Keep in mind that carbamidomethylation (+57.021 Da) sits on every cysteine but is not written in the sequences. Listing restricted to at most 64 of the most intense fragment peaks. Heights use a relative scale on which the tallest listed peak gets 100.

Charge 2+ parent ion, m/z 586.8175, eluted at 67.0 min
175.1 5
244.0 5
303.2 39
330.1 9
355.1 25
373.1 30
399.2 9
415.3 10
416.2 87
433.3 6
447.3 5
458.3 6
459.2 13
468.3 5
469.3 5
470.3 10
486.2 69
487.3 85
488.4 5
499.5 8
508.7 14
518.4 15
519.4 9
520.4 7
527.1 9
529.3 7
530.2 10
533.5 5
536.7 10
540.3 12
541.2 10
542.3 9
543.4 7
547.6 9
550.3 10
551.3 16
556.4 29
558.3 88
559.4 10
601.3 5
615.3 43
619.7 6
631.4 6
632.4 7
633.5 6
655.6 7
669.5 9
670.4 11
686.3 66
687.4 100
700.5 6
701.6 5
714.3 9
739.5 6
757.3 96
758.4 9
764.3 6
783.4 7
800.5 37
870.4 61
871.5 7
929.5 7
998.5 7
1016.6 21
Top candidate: ELDTVKNPTR [90%]; alternatively AEREAEALKR [5%]
Formula: C49H85N15O18
Calculated mass: 1171.6197 Da
Precursor error: +0.6 ppm
Matched intensity: 35%
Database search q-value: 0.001
From protein: Proton channel OTOP3 (OTOP3, Q7RTS5)
Measured neutral mass: 1171.620 Da
Stretches of unproven order: E1-T4, P8-T9
Explained peaks under the best match: y1 = 175.1 | a3 = 330.1 | y3 = 373.1 | y7-H2O 2+ = 399.2 | b4 = 459.2 | y4-NH3 = 470.3 | y4 = 487.3 | y4 isotope = 488.4 | b5-H2O = 540.3 | b5 = 558.3 | b5 isotope = 559.4 | y5 = 615.3 | b6 = 686.3 | y6 = 714.3 | b7-NH3 = 783.4 | b7 = 800.5 | b9 = 998.5

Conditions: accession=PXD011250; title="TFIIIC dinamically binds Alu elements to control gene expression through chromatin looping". Origin (species): Homo sapiens. The peptides result from digestion with trypsin. The instrument was LTQ Orbitrap Velos, and the fragmentation method was CID. Fragment m/z values are accurate only to about 0.5.